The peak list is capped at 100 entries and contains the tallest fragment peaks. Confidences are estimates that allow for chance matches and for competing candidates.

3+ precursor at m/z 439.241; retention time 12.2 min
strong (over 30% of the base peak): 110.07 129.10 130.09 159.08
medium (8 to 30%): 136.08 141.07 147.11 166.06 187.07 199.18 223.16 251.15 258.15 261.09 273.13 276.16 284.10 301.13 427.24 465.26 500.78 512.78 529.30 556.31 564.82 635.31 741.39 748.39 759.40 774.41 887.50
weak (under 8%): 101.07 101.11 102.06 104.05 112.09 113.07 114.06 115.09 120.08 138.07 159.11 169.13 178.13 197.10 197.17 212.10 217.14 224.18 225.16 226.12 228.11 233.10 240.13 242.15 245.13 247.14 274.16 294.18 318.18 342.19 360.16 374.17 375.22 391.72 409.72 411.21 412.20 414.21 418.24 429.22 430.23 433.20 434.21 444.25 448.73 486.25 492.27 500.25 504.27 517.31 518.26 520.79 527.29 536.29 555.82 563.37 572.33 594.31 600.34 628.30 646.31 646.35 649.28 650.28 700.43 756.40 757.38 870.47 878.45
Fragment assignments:
- y1+ +K, 147.11
- y4+ +RVD, 517.31
- y5+ +E, 646.35
- y6+ +Q, 774.41
- y7+ +L, 887.50
- y7++, 444.25
- y8++ +H, 512.78
- y8+++, 342.19
- y9++ +Y, 594.31
- b3+ +KYH, 429.22
- y1-H2O+, 129.10
- y1-NH3+, 130.09
- y6-H2O+, 756.40
- y6-NH3+, 757.38
- y7-NH3+, 870.47
- y8-NH3++, 504.27
- b2-H2O+, 274.16
- b3-H2O+, 411.21
- b3-NH3+, 412.20
- a1+, 101.11
- int(YHL), 414.21
- int(ERVD), 500.25
- int(LQER), 527.29
- Q immonium, 101.07
- E immonium, 102.06
- H immonium, 110.07
- R-NH3 immonium, 112.09
- Y immonium, 136.08
Rank 1: KYHLQERVDK
Posterior probability: 0.99
Molecular formula: C58H94N18O17; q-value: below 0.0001; Protein: Choline-phosphate cytidylyltransferase A (Pcyt1a, P49586); Protein positions: 239-248; Precursor neutral mass: 1314.701 Da; Order taken from the database: R7-D9

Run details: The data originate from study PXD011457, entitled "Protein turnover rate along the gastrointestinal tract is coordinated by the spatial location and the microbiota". The material is from Mus musculus. The sample was digested using trypsin. Fragment ions were generated by HCD.